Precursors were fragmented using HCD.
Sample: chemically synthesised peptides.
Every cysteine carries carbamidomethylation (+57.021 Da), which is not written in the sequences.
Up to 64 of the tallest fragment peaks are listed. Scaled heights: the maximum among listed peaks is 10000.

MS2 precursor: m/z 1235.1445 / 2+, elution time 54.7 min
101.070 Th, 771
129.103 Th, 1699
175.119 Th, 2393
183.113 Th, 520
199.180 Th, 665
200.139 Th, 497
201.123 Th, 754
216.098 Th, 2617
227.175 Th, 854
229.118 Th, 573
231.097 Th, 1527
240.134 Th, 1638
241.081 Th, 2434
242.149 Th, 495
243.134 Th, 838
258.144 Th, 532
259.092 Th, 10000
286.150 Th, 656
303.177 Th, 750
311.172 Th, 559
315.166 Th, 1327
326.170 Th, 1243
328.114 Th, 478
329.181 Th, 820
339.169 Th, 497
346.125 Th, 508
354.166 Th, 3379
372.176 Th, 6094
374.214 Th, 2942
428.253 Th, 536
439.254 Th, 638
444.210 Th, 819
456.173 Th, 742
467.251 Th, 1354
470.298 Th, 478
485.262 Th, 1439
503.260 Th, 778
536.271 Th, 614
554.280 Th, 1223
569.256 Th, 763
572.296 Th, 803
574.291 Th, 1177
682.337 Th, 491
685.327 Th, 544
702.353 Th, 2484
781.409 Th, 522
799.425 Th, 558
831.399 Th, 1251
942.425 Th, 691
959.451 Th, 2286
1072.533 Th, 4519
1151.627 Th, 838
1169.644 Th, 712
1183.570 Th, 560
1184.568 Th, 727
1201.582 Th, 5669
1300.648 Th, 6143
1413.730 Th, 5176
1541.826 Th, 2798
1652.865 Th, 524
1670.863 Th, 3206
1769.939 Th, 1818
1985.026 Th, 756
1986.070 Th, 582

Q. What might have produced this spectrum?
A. EELLSQVEKLVELQEQAEAQR (almost certain, 99%)

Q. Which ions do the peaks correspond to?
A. immonium Q = 101.07; y1+ = 175.12; internal LS-H2O = 183.11; internal LL-CO = 199.18; internal LS = 201.12; internal SQ = 216.10; internal LL = 227.18; internal VE = 229.12; a2+ = 231.10; internal EK-H2O = 240.13; b2-H2O+ = 241.08; internal LQ = 242.15; internal EL = 243.13; internal EK = 258.14; b2+ = 259.09; y2-NH3+ = 286.15; y2+ = 303.18; internal LSQ-H2O = 311.17; internal SQV = 315.17; internal LSQ = 329.18; b3-H2O+ = 354.17; b3+ = 372.18; y3+ = 374.21; internal LSQV = 428.25; internal SQVE = 444.21; b4-H2O+ = 467.25; internal VEKL = 470.30; b4+ = 485.26; y4+ = 503.26; b5-H2O+ = 554.28; b5+ = 572.30; y5+ = 574.29; b6-H2O+ = 682.34; y6-NH3+ = 685.33; y6+ = 702.35; b7-H2O+ = 781.41; b7+ = 799.43; y7+ = 831.40; y8-NH3+ = 942.43; y8+ = 959.45; y9+ = 1072.53; b10-H2O+ = 1151.63; b10+ = 1169.64; y10-H2O+ = 1183.57; y10-H2O+ M+1 = 1184.57; y10+ = 1201.58; y11+ = 1300.65; y12+ = 1413.73; y13+ = 1541.83; y14-H2O+ = 1652.87; y14+ = 1670.86; y15+ = 1769.94; y17+ = 1985.03